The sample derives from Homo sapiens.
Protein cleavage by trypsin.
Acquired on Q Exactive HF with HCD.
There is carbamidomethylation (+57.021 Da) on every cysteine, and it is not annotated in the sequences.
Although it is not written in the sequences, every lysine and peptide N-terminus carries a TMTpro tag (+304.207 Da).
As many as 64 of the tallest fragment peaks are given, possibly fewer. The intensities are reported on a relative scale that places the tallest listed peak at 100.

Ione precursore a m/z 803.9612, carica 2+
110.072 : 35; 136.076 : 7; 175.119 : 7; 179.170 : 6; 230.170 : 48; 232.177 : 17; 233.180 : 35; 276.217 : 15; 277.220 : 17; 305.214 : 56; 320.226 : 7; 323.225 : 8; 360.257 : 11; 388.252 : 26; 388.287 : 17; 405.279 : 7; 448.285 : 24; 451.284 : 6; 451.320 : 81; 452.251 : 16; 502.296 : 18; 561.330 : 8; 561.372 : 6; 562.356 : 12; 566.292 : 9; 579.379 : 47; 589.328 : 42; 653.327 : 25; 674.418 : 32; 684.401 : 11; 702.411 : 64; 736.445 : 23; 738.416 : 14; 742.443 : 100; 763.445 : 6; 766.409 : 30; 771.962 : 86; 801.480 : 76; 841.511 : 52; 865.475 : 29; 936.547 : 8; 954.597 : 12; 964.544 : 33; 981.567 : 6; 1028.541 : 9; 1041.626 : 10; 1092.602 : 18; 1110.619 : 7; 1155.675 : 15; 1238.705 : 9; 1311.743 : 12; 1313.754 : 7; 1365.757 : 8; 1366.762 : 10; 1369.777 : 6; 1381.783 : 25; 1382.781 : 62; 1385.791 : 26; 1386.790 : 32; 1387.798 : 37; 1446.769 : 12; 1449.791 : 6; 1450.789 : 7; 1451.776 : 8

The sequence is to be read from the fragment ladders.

With m/z 803.9612 and charge 2+, the precursor has a neutral mass of 1605.908 Da.

The y series is read from the C-terminus and starts from water plus a proton (19.018):
y1 451.320: +432.302 = K(+304.21)
y2 579.379: +128.059 = Q
y3 742.443: +163.064 = Y
y4 841.511: +99.068 = V
y5 954.597: +113.086 = L/I
y6 1041.626: +87.029 = S
y7 1155.675: +114.049 = N
MH+ - last y ion: 451.24 = M(+15.99) with the terminal +304.21

The b series goes from the N-terminus, and its starting value is a proton (1.007):
b1 452.251: +451.244 = M(+15.99) with the terminal +304.21
b2 566.292: +114.041 = N
b3 653.327: +87.035 = S
b4 766.409: +113.082 = L/I
b5 865.475: +99.066 = V
b6 1028.541: +163.066 = Y
Beyond the last b ion, up to the whole peptide (MH+, less water): 560.36 = perhaps K(+304.21) + Q (order unknown)

Match: M[Oxidation]NSIVYQK, calculated mass 1605.905 Da. The ladders do not distinguish L from I.

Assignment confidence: almost certain, 99%
Peak identities:
mz,ion
451.32,y1
579.38,y2
742.44,y3
841.51,y4
954.60,y5
1041.63,y6
1155.68,y7
452.25,b1
566.29,b2
653.33,b3
766.41,b4
865.48,b5
1028.54,b6
561.37,y2-H2O
562.36,y2-NH3
502.30,b2-CH4SO
589.33,b3-CH4SO
702.41,b4-CH4SO
801.48,b5-CH4SO
964.54,b6-CH4SO
1092.60,b7-CH4SO
738.42,a4
771.96,precursor-CH4SO 2+
136.08,Imm-Y
305.21,intact tag